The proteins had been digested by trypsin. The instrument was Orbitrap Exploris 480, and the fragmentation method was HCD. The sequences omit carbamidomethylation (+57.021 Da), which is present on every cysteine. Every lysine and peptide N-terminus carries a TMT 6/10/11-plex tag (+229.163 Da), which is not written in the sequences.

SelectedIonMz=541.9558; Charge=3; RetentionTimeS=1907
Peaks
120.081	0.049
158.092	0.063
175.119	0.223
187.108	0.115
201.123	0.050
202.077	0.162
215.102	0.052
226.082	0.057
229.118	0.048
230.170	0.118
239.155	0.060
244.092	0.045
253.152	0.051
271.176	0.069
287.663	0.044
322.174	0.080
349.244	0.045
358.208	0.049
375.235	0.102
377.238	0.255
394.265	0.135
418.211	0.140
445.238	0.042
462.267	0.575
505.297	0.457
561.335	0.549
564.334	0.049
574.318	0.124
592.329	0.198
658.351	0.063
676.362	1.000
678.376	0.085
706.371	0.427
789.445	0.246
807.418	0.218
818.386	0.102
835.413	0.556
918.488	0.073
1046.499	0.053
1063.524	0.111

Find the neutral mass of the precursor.
Multiplying (m/z − 1.00728) by 3 gives a neutral mass of 1622.846 Da.

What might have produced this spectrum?
#1 FQSNELDVSSLR, confident, 99%

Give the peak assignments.
120.081 = imm F | 158.092 = y1-17 | 175.119 = y1 | 187.108 = internal-VS | 201.123 = internal-SL | 215.102 = internal-DV | 226.082 = internal-NE-18 | 229.118 = internal-LD | 230.170 = whole tag | 244.092 = internal-NE | 271.176 = y2-17 | 349.244 = a1 | 358.208 = y3-17 | 375.235 = y3 | 377.238 = b1 | 445.238 = y4-17 | 462.267 = y4 | 505.297 = b2 | 561.335 = y5 | 564.334 = a3 | 574.318 = b3-18 | 592.329 = b3 | 658.351 = y6-18 | 676.362 = y6 | 678.376 = a4 | 706.371 = b4 | 789.445 = y7 | 807.418 = a5 | 818.386 = b5-17 | 835.413 = b5 | 918.488 = y8 | 1046.499 = b7-17 | 1063.524 = b7